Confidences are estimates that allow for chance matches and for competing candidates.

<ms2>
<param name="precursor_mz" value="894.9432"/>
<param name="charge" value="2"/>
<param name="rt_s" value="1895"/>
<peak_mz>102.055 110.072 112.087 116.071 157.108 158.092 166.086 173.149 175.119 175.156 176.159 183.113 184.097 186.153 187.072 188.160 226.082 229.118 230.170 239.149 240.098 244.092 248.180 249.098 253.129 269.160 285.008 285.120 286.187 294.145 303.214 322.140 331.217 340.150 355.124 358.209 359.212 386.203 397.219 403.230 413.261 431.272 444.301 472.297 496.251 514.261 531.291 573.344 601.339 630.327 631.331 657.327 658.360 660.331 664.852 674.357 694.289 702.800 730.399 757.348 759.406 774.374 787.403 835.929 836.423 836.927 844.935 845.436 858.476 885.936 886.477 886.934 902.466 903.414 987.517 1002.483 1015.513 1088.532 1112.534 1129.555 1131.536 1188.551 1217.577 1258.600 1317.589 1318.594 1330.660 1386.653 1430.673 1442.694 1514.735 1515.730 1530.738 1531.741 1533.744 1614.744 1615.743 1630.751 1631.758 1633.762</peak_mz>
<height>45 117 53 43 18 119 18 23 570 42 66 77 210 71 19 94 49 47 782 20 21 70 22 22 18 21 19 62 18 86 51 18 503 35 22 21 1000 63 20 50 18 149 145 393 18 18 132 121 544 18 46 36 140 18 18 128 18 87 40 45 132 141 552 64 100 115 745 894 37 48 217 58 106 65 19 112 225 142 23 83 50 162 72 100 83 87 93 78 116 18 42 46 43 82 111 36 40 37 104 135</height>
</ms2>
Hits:
1. (tmt)-ELEGEVENEQK(succ)R - probable, 90%
PTMs: a TMT 6/10/11-plex tag on the N-terminus and succinylation on K11 | Calculated monoisotopic mass: 1787.8740 Da | Matched intensity: 60% | Bond coverage: 11 of 11 | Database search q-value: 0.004 | Observed mass: 1787.872 Da
Assignments: b1 at 359.21, cleaved tag at 230.17, y1 at 175.12, b5 at 787.40, b3 at 601.34, a1 at 331.22, b2 at 472.30, b7 at 1015.51, b6 at 886.48, y9 at 1188.55, a2 at 444.30, y5 at 774.37, b4 at 658.36, a5 at 759.41, y3 at 531.29, a3 at 573.34, y1-NH3 at 158.09, y11 at 1430.67, y7 at 1002.48, b9 at 1258.60, y10+i at 1318.59, y10 at 1317.59, b8 at 1129.56, b10 at 1386.65, internal EN at 244.09, y6 at 903.41, y2-NH3 at 386.20, imm. R-NH3 at 112.09, y8 at 1131.54, y2 at 403.23, internal EN-H2O at 226.08, precursor-H2O²⁺ at 885.94, internal EV at 229.12, imm. E at 102.06, y5-NH3 at 757.35, a6 at 858.48, b8-NH3 at 1112.53, a7 at 987.52, internal EG at 187.07, y4 at 660.33, y1-H2O at 157.11, y3-NH3 at 514.26

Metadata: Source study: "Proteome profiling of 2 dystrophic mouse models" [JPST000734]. The sample was prepared from Mus musculus. The sample: strain: C57BL/6 background; material: tibialis anterior muscle; health: mixed: healthy and Duchenne muscular dystrophy models; time: 16 weeks of age; multiplexed genotypes: wild type, mdx, mdx52 (3 mice each); fraction: IEF fraction 09. Digestion enzyme: trypsin. Setup: Q Exactive, HCD.